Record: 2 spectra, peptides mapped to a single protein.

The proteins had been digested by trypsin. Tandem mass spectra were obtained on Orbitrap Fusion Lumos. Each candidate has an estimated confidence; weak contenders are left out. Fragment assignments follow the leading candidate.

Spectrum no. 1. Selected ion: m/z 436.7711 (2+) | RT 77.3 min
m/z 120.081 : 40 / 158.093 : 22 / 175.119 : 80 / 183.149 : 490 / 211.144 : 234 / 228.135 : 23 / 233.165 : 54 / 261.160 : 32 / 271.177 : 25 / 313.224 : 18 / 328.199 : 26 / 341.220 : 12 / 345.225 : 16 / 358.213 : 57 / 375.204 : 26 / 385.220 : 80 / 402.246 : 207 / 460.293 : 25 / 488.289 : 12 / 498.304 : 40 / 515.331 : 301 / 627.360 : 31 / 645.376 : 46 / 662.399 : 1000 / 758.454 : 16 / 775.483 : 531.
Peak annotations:
ion	m/z
y6	662.399
y7	775.483
a2	183.149
y5	515.331
b2	211.144
y4	402.246
y1	175.119
y4-NH3	385.220
b3	358.213
internal-LF-CO	233.165
y6-NH3	645.376
immonium F	120.081
y5-NH3	498.304
internal-LF	261.160
internal-FLGG	375.204
y3-NH3	328.199
y2-NH3	271.177
internal-LGG	228.135
y1-NH3	158.093
y7-NH3	758.454
y3	345.225
internal-LGGI	341.220
Shortlist:
#1 PLFLGGIR [99%]

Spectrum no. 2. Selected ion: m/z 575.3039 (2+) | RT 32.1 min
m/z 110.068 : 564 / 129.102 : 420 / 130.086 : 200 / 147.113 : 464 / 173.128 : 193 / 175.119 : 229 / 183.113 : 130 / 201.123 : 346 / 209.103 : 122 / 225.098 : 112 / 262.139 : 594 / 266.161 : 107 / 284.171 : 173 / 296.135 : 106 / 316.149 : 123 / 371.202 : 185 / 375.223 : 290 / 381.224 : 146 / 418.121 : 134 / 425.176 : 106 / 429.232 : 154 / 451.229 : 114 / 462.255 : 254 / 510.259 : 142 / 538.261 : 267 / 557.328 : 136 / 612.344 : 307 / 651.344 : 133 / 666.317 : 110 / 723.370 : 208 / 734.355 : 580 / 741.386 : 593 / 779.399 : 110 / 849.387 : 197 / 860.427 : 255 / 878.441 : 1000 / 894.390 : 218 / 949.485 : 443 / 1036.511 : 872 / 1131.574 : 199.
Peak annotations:
ion	m/z
y7	878.441
y9	1036.511
y6	741.386
y1	147.113
y8	949.485
y1-H2O	129.102
b2	201.123
y5	612.344
b5	538.261
y7-H2O	860.427
y6-H2O	723.370
y1-NH3	130.086
a2	173.128
y3	371.202
y2	284.171
b6	651.344
b2-H2O	183.113
internal-AH	209.103
internal-AHEL	451.229
internal-SH	225.098
b7	779.399
y2-H2O	266.161
internal-SAH	296.135
internal-SAHE	425.176
Shortlist:
#1 ISAHELQSHK [99%]

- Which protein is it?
  Glutamate dehydrogenase (g.30546, A0A1B6F7Z4, Cuerna arida).

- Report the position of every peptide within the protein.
  PLFLGGIR (244-251), ISAHELQSHK (328-337).

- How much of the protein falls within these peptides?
  Covered: 18 of 540 residues = 3%.